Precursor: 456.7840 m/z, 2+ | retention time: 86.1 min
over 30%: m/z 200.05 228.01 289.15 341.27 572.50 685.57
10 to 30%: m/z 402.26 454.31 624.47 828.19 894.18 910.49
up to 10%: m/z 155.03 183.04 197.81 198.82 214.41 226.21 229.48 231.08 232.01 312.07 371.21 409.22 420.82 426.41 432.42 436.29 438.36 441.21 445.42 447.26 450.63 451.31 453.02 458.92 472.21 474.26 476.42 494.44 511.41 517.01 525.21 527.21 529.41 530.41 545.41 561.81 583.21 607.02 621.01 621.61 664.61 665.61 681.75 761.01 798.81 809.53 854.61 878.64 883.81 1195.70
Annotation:
mz,ion
232.01,y2
289.15,y3
402.26,y4
572.50,y6
685.57,y7
228.01,b2
341.27,b3
454.31,b4
511.41,b5
624.47,b6
681.75,b7
436.29,b4-H2O
494.44,b5-NH3
200.05,a2
426.41,a4
Peptide: NIIIGIGGR [high, 99%]
Molecular formula: C40H73N13O11
Calculated monoisotopic mass: 911.5553 Da

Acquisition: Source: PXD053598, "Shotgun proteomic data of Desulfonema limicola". Sample species: Desulfonema limicola str. Jadebusen. The proteins underwent trypsin digestion. The peptides were measured on Bruker Daltonics amaZon series. MS2 resolution: low (0.5 m/z tolerance).